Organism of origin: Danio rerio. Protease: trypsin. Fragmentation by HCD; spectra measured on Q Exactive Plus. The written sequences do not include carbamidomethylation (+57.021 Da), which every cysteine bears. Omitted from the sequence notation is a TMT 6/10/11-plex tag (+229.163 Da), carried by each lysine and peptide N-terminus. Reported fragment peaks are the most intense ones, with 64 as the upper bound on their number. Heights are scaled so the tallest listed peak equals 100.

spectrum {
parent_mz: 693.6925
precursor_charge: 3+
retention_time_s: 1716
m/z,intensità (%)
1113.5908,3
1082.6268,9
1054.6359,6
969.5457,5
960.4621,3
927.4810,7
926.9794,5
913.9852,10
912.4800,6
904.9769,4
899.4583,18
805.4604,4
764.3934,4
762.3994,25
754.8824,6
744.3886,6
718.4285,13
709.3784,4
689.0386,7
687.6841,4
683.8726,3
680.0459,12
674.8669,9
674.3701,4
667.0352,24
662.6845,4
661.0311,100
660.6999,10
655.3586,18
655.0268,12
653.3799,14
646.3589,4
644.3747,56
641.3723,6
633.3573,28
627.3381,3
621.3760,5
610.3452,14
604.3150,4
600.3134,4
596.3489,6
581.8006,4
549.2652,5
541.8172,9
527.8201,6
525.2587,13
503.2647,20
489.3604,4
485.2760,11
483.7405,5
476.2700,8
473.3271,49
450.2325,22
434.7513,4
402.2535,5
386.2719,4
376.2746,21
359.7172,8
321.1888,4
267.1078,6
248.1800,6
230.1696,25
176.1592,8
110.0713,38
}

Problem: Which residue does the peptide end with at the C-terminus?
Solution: K (lysine).

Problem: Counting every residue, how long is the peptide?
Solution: 12 residues long.

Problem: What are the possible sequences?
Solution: RWS(ph)VQTIHECPK 99%

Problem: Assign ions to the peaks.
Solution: y1 (376.2746), y2 (473.3271), y3 (633.3573), y4 (762.3994), y5 (899.4583), y5^2 (450.2325), y7 (1113.5908), b1 (386.2719), b5^2 (483.7405), y4-H2O (744.3886), b3-H3PO4 (641.3723), b3-H3PO4^2 (321.1888), b5-H3PO4^2 (434.7513), b6-H3PO4 (969.5457), b6-H3PO4^2 (485.2760), b6-H2O^2 (525.2587), b7-H3PO4 (1082.6268), b7-H3PO4^2 (541.8172), b7-H2O^2 (581.8006), b8-H3PO4^2 (610.3452), b9-H3PO4^2 (674.8669), b10-H3PO4^2 (754.8824), parent-H3PO4^3 (661.0311), parent-H2O^3 (687.6841), int(HE) (267.1078), imm H (110.0713), intact tag (230.1696)